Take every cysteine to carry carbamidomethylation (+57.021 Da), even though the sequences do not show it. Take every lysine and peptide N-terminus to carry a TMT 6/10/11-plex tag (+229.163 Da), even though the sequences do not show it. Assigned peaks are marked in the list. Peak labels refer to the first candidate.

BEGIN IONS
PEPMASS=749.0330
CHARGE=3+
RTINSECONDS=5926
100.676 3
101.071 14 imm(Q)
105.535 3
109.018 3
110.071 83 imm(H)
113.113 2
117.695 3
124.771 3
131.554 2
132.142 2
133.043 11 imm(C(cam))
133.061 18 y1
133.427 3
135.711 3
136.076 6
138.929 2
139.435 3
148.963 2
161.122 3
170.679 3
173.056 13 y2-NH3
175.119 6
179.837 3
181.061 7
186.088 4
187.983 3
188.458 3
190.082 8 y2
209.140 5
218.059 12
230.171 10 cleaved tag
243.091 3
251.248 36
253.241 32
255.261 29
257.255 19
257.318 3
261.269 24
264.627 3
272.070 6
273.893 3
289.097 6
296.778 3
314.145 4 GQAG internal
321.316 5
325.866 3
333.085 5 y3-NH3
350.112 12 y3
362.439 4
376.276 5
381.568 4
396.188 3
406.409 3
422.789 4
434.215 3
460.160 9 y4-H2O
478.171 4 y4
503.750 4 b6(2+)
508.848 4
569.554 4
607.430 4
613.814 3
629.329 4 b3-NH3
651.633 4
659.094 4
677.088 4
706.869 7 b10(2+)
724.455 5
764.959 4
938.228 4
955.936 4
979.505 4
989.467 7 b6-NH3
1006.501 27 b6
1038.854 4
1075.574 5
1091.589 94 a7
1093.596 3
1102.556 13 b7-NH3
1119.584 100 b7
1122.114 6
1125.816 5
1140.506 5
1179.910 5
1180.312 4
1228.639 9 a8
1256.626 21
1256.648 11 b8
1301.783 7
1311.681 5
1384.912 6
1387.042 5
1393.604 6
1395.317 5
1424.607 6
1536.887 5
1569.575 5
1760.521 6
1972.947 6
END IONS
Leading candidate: MRECISIHVGQAGVQCGN
Confidence: probable
Chemical formula: C88[13C]4H154N29[15N]O29S3
Error: +0.3 ppm
Bonds covered: 8 of 17
Source protein: Uncharacterized protein (MGAL_10B059494, A0A8B6EB88)
Species: Mytilus galloprovincialis
Order not shown by the fragments: M1-S6, V9-G10, Q11-V14

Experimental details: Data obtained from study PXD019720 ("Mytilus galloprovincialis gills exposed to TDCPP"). The material is from Mytilus galloprovincialis. Enzymatic digestion was performed using trypsin. Acquired on LTQ Orbitrap Elite.